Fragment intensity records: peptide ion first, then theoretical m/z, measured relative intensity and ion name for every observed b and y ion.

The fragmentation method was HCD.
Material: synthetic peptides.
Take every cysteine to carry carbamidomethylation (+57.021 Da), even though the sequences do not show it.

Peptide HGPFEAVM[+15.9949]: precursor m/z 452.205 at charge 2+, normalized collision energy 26
166.053[999] y1
195.088[20] b2
265.122[180] y2
284.629[20] b5++
320.148[40] b6++
336.159[20] y3
439.209[30] b4
568.251[160] b5
639.289[500] b6
738.357[719] b7

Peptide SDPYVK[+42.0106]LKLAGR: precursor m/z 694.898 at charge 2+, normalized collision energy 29
175.119[10] y1
203.066[10] b2
232.140[20] y2
300.119[30] b3
303.178[30] y3
414.277[20] y7++
416.262[60] y4
463.182[30] b4
463.811[60] y8++
544.357[70] y5
545.343[30] y9++
562.251[40] b5
593.869[999] y10++
651.382[30] y11++
657.441[90] y6
732.356[30] b6
827.546[150] y7
845.440[20] b7
926.615[90] y8
1089.678[30] y9
1186.731[30] y10

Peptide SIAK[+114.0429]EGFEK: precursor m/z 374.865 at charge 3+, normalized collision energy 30
147.113[430] y1
201.123[390] b2
276.155[210] y2
423.224[110] y3
424.219[90] b7++
426.217[90] y6++
461.735[130] y7++
480.245[539] y4
609.288[999] y5
851.426[80] y6
922.463[30] y7

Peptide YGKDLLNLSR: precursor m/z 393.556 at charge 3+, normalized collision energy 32
175.119[340] y1
188.121[10] y3++
221.092[30] b2
232.611[10] b4++
262.151[559] y2
289.153[30] b5++
349.187[50] b3
375.235[539] y3
464.214[230] b4
479.788[20] y8++
489.278[999] y4
508.298[40] y9++
577.298[280] b5
602.362[140] y5
690.382[50] b6
715.446[90] y6
830.473[160] y7

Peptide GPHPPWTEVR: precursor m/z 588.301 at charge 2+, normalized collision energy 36
155.081[40] b2
175.119[70] y1
274.187[190] y2
292.140[340] b3
389.193[10] b4
394.208[110] y6++
403.230[20] y3
442.735[270] y7++
504.278[50] y4
511.264[20] y8++
690.357[70] y5
787.410[350] y6
884.462[999] y7
902.416[20] b8
1021.521[90] y8

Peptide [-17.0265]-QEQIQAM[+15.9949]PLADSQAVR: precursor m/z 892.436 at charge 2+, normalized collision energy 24
175.119[100] y1
241.082[10] b2
274.187[40] y2
345.224[50] y3
369.140[370] b3
473.283[20] y4
478.762[20] y9++
482.225[280] b4
552.279[20] y10++
560.315[80] y5
610.283[160] b5
651.827[100] y12++
675.342[170] y6
681.320[569] b6
708.369[80] y13++
746.379[150] y7
828.356[180] b7
859.463[20] y8
956.516[999] y9
1038.492[20] b9
1103.551[270] y10
1109.530[10] b10
1174.589[300] y11
1302.647[160] y12
1510.684[10] b14